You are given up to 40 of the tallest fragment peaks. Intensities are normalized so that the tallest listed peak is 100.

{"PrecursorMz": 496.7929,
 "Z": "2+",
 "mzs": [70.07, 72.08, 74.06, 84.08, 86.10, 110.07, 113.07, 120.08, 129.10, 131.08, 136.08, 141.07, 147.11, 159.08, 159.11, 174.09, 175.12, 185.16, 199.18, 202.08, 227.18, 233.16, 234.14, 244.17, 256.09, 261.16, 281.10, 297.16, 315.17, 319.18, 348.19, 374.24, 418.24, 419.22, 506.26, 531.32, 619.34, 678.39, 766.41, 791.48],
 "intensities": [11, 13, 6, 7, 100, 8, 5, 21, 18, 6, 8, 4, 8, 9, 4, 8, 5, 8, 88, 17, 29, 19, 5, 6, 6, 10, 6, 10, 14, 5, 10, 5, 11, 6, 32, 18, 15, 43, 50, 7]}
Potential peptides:
#1 LIFISANSK [99%]
Calculated mass: 991.5702 Da
Mass error: +1.0 ppm
Matched intensity: 70%
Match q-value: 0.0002
Neutral mass: 991.571 Da
Order not shown by the fragments: none
Annotated peaks:
- 84.08: K-NH3 immonium
- 86.10: L/I immonium
- 120.08: F immonium
- 129.10: y_1-H2O
- 131.08: internal SA-CO
- 141.07: internal SA-H2O
- 147.11: y_1
- 159.08: internal SA
- 174.09: internal NS-CO
- 199.18: a_2
- 202.08: internal NS
- 227.18: b_2
- 233.16: internal IF-CO
- 234.14: y_2
- 261.16: internal IF
- 348.19: y_3
- 374.24: b_3
- 419.22: y_4
- 506.26: y_5
- 619.34: y_6
- 766.41: y_7

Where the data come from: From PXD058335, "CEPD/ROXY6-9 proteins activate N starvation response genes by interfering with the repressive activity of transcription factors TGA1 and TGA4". Organism: Arabidopsis thaliana. Sample conditions: strain: Col-0; material: root; treatment: biotin 150 µM, 1 h; extract: streptavidin pull-down of biotinylated proteins. The sample was digested using trypsin. Source instrument: Q Exactive HF. Processing: isotope clusters collapsed and converted to charge 1; other peaks left as measured.